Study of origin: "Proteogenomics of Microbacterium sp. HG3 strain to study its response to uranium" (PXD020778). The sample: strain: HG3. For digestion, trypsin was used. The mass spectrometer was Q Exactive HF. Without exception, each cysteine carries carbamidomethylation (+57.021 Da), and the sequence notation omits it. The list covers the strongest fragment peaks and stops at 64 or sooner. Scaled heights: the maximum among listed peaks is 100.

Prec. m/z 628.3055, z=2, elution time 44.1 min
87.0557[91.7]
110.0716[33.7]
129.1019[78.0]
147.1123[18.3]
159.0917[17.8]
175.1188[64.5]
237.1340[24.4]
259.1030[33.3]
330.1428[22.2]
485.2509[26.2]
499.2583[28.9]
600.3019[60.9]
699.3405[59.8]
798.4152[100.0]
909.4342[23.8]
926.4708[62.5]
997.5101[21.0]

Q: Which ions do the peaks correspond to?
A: y1 (175.1188), y3 (485.2509), y5 (699.3405), y6 (798.4152), y7 (926.4708), y8 (997.5101), y8(2+) (499.2583), b3 (259.1030), b4 (330.1428), imm(N) (87.0557)

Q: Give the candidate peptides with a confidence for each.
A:
#1 SGNAQVVDFYR (confidence 99%)

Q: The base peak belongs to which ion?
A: The peak at m/z 798.4152 is y6: the last 6 residues (VVDFYR), charge 1+.

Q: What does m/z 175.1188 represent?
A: At m/z 175.1188 the ion is y1, which denotes the last residue (R), charge 1+.

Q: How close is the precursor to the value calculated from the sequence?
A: By calculation the m/z is 628.3069, which means an error of -2.3 ppm.

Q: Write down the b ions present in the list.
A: b3 and b4.